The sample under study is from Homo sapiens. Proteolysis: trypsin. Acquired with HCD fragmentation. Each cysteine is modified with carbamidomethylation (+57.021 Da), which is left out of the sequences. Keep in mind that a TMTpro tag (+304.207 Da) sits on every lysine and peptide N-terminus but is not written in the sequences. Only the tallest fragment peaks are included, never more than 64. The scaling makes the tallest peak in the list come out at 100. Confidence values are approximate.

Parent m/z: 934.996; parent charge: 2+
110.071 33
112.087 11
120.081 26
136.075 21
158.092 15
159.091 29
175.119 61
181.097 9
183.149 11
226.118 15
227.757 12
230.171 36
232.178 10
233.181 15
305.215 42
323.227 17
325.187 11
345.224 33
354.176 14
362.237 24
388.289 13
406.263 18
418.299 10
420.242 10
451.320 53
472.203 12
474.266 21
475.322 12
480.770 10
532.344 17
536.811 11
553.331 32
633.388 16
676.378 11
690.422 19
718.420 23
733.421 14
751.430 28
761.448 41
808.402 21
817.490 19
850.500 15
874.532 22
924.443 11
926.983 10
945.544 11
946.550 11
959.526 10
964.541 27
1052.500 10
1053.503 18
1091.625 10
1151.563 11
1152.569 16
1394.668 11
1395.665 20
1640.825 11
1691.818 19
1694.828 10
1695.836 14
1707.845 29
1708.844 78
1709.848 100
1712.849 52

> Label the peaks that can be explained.
175.119 y1
345.224 y3
474.266 y4
924.443 y8
1052.500 y9
1151.563 y10
1394.668 y12
362.237 b1
475.322 b2
532.344 b3
718.420 b4
817.490 b5
945.544 b6
158.092 y1-NH3
690.422 a4
112.087 immonium R-NH3
120.081 immonium F
159.091 immonium W
305.215 tag ion
946.550 b6 13C

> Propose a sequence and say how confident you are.
GLGWVQFSSEEGLR
Posterior probability: 0.99

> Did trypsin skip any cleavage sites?
It has none.

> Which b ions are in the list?
b1, b2, b3, b4, b5 and b6.

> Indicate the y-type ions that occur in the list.
y1, y3, y4, y8, y9, y10 and y12.

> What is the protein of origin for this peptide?
SRA stem-loop-interacting RNA-binding protein, mitochondrial (SLIRP, Q9GZT3), residues 61 to 74.